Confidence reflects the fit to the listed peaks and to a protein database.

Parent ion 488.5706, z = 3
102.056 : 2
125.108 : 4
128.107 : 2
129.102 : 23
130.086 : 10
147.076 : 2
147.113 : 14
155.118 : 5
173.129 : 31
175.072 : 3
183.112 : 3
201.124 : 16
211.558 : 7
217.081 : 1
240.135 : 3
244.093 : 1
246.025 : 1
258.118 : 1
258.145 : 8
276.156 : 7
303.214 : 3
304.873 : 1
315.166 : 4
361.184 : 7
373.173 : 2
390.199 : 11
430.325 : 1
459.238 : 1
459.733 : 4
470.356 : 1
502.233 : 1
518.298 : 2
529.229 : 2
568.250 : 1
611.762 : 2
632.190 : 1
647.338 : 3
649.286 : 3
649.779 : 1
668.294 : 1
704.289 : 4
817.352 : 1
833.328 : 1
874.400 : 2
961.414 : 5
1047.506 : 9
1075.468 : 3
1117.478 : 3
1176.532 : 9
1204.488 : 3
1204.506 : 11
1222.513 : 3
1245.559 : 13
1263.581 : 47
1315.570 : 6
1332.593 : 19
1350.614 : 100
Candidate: LSSEERDEKNEK
Confidence: confident
PTMs: none
Molecular formula: C58H98N18O26
Theoretical neutral mass: 1462.6900 Da
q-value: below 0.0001
Protein: Putative cysteine desulfurase IscS 1 (iscS1, O34599)
Residues: 252-263
Organism: Bacillus subtilis
Measured neutral mass: 1462.690 Da
Order not shown by the fragments: S3-E4, R6-D7
Fragment matches: 102.056 = E immonium; 129.102 = y1-H2O; 130.086 = y1-NH3; 147.076 = int. SS-CO; 147.113 = y1; 173.129 = a2; 175.072 = int. SS; 183.112 = b2-H2O; 201.124 = b2; 217.081 = int. SE; 244.093 = int. NE; 258.145 = y2-H2O; 276.156 = y2; 315.166 = y5-H2O(2+); 373.173 = y3-NH3; 390.199 = y3; 459.733 = y7(2+); 518.298 = y4; 647.338 = y5; 1047.506 = y8; 1245.559 = y10-H2O; 1263.581 = y10; 1332.593 = y11-H2O; 1350.614 = y11

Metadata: Source species: Bacillus subtilis subsp. subtilis str. 168. Conditions of this sample: strain: 168. Digestion of the proteins employed trypsin. The instrument used was Q Exactive.